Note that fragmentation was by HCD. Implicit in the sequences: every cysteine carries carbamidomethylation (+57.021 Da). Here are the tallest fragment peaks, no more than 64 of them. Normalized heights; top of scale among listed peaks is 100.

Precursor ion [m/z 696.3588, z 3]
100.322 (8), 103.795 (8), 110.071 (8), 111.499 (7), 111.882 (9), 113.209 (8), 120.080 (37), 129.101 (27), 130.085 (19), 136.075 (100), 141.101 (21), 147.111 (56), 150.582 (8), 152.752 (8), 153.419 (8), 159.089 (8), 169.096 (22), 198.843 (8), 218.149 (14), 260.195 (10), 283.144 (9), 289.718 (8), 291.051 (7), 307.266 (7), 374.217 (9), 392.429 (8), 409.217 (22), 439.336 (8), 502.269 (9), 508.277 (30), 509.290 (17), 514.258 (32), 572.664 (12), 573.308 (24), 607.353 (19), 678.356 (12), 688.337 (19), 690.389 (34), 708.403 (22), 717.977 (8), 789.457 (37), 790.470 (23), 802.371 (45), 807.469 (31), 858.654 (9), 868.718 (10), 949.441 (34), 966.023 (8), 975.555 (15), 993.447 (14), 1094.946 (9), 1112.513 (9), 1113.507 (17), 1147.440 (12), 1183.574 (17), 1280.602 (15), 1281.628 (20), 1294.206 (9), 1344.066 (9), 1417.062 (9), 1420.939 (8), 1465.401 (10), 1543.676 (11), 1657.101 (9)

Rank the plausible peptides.
VTHAVVTVPAYFNDAQRQA
Chance of being right: 99%

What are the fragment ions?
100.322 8 ?
103.795 8 ?
110.071 8 immonium H
111.499 7 ?
111.882 9 ?
113.209 8 ?
120.080 37 immonium F
129.101 27 ?
130.085 19 ?
136.075 100 immonium Y
141.101 21 internal-PA-CO
147.111 56 ?
150.582 8 ?
152.752 8 ?
153.419 8 ?
159.089 8 ?
169.096 22 internal-PA
198.843 8 ?
218.149 14 ?
260.195 10 ?
283.144 9 ?
289.718 8 ?
291.051 7 ?
307.266 7 ?
374.217 9 y3
392.429 8 ?
409.217 22 b4
439.336 8 ?
502.269 9 y4
508.277 30 ?
509.290 17 ?
514.258 32 ?
572.664 12 ?
573.308 24 y5
607.353 19 b6
678.356 12 ?
688.337 19 y6
690.389 34 b7-H2O
708.403 22 b7
717.977 8 ?
789.457 37 b8-H2O
790.470 23 ?
802.371 45 y7
807.469 31 b8
858.654 9 ?
868.718 10 ?
949.441 34 y8
966.023 8 ?
975.555 15 b10
993.447 14 ?
1094.946 9 ?
1112.513 9 y9
1113.507 17 ?
1147.440 12 ?
1183.574 17 ?
1280.602 15 y11
1281.628 20 ?
1294.206 9 ?
1344.066 9 ?
1417.062 9 ?
1420.939 8 ?
1465.401 10 ?
1543.676 11 ?
1657.101 9 ?

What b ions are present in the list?
b4, b6, b7, b8 and b10.

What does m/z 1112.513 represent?
The peak at m/z 1112.513 is y9: the last 9 residues (YFNDAQRQA), charge 1+.